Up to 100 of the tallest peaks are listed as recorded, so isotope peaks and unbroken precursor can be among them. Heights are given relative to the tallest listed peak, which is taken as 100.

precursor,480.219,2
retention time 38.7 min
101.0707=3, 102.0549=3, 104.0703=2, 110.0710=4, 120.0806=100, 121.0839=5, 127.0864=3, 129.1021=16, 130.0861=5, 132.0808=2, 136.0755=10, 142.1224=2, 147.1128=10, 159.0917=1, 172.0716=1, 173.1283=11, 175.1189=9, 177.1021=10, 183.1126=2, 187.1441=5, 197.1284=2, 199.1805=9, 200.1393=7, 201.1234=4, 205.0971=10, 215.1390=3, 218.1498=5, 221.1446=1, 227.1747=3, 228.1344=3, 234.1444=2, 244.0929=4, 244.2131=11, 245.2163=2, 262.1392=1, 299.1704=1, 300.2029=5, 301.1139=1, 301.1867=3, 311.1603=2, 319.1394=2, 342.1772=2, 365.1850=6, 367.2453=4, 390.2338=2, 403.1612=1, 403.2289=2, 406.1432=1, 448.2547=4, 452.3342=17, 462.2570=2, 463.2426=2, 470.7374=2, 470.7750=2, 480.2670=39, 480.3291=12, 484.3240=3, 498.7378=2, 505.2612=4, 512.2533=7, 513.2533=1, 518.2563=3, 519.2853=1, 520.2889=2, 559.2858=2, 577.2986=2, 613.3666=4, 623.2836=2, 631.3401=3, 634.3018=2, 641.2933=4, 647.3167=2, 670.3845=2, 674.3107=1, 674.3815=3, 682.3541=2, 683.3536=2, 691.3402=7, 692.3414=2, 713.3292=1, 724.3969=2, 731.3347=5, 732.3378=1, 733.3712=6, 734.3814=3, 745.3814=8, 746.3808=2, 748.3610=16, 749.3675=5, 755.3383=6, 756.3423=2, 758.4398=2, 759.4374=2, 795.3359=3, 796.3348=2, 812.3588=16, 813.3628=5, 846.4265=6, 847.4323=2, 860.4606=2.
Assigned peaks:
mz,ion
147.1128,y1
218.1498,y2
365.1850,y3
512.2533,y4
641.2933,y5
755.3383,y6
812.3588,y7
205.0971,b2
319.1394,b3
129.1021,y1-H2O
130.0861,y1-NH3
200.1393,y2-H2O
201.1234,y2-NH3
301.1867,y3-CH4SO
448.2547,y4-CH4SO
577.2986,y5-CH4SO
623.2836,y5-H2O
691.3402,y6-CH4SO
748.3610,y7-CH4SO
795.3359,y7-NH3
177.1021,a2
172.0716,int. GN
244.0929,int. NE
301.1139,int. GNE
102.0549,imm(E)
120.0806,imm(F)
121.0839,imm(F) 13C
513.2533,y4 13C
692.3414,y6-CH4SO 13C
749.3675,y7-CH4SO 13C
756.3423,y6 13C
796.3348,y7-NH3 13C
813.3628,y7 13C
ID: FGNEFM[Oxidation]AK [very strong, 99%]
Mods: oxidation on M6; Intensity explained: 51%; Bonds covered: 7 of 7; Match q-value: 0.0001; Taxon: Entamoeba histolytica; Observed mass: 958.423 Da; Order not fixed by the main ion series: none

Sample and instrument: Sample source (organism): Entamoeba histolytica HM-1:IMSS. Sample conditions: strain: HM-1:IMSS; material: trophozoites; genotype: empty vector (pEhEx-HA mock); treatment: DSP crosslinking; medium: BIS medium; extract: anti-HA co-immunoprecipitation eluate. Digestion: trypsin. The instrument used was Orbitrap Fusion Lumos.